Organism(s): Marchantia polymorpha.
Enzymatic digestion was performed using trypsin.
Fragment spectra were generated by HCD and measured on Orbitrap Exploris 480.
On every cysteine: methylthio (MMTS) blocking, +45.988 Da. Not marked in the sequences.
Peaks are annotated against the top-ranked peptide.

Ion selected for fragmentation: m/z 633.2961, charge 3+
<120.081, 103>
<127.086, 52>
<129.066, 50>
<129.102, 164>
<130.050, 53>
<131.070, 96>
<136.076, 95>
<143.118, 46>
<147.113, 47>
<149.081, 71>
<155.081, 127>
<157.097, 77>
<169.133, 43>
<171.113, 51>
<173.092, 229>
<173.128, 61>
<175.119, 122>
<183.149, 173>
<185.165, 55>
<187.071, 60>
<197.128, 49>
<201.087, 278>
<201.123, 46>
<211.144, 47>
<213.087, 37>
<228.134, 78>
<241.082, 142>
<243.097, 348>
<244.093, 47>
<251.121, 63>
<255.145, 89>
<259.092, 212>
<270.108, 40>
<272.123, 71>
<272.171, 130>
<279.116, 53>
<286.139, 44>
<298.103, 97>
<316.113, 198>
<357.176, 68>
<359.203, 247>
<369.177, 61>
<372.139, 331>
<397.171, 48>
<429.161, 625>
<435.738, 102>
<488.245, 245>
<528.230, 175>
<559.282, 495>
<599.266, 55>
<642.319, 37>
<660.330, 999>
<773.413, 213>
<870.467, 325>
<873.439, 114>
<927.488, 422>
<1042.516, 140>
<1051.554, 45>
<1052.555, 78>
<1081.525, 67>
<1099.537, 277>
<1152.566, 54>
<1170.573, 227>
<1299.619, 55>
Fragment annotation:
175.119	y1
272.171	y2
359.203	y3
488.245	y4
559.282	y5
660.330	y6
773.413	y7
870.467	y8
435.738	y8^2
927.488	y9
1042.516	y10
1099.537	y11
1170.573	y12
1299.619	y13
243.097	b2
372.139	b3
429.161	b4
528.230	b5
599.266	b6
255.145	y2-NH3
642.319	y6-H2O
1081.525	y11-H2O
1152.566	y12-H2O
127.086	GP-CO internal
129.066	AG internal
129.102	GV-CO internal
143.118	VA-CO internal
155.081	GP internal
157.097	GV internal
171.113	VA internal
173.092	TA internal
183.149	PI-CO internal
187.071	EG internal
201.087	AE internal
211.144	PI internal
228.134	GVA internal
241.082	EE-H2O internal
244.093	AGD internal
259.092	EE internal
270.108	DGP internal
272.123	AEA internal
286.139	EGV internal
298.103	EEG-H2O internal
316.113	EEG internal
357.176	EGVA internal
Likeliest peptide: (+42.01)-AEEGVAEAGDGPITAESPR, almost certain, 99%
Modified residues: acetylation on the N-terminus; Elemental formula: C78H124N22O33; Mass error: -1.9 ppm; Share of listed intensity explained: 87%; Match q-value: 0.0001